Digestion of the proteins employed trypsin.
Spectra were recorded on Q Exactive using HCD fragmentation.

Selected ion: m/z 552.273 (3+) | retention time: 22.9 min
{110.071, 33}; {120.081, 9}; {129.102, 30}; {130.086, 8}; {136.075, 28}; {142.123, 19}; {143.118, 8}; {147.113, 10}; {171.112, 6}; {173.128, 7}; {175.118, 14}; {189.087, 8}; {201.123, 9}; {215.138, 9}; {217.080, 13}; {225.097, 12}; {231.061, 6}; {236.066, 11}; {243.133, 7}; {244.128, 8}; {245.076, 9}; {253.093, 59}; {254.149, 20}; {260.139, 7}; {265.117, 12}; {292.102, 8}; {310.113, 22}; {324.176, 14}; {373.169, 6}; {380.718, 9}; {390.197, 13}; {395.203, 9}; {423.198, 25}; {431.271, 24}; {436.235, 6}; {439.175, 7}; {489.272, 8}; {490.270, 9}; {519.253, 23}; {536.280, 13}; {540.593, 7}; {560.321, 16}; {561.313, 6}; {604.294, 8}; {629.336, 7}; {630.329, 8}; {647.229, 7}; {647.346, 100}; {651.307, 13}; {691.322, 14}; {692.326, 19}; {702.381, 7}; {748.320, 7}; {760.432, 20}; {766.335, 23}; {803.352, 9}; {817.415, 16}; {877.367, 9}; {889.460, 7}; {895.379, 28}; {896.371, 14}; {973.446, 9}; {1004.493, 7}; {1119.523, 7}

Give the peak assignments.
imm H 110.071
y1-H2O 129.102
y1-NH3 130.086
GL-CO internal 143.118
y1 147.113
GL internal 171.112
IS-CO internal 173.128
SE-CO internal 189.087
IS internal 201.123
EI-CO internal 215.138
SE internal 217.080
a2 225.097
DD internal 231.061
EI internal 243.133
DE internal 245.076
b2 253.093
b3-H2O 292.102
b3 310.113
y5²⁺ 324.176
y6²⁺ 380.718
a4 395.203
b4 423.198
y3 431.271
y7-H2O²⁺ 436.235
b5 536.280
y4 560.321
y5-H2O 629.336
y5 647.346
b6 651.307
b7-H2O 748.320
y6 760.432
b7 766.335
b8-H2O 877.367
y7 889.460
b8 895.379
y8 1004.493
y9 1119.523

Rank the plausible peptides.
1) DHGLIDDEISEQRK (0.99)

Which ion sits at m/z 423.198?
Peak at m/z 423.198, assigned b4: the first 4 residues (DHGL), charge 1+.

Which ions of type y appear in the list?
y1, y3, y4, y5, y6, y7, y8 and y9.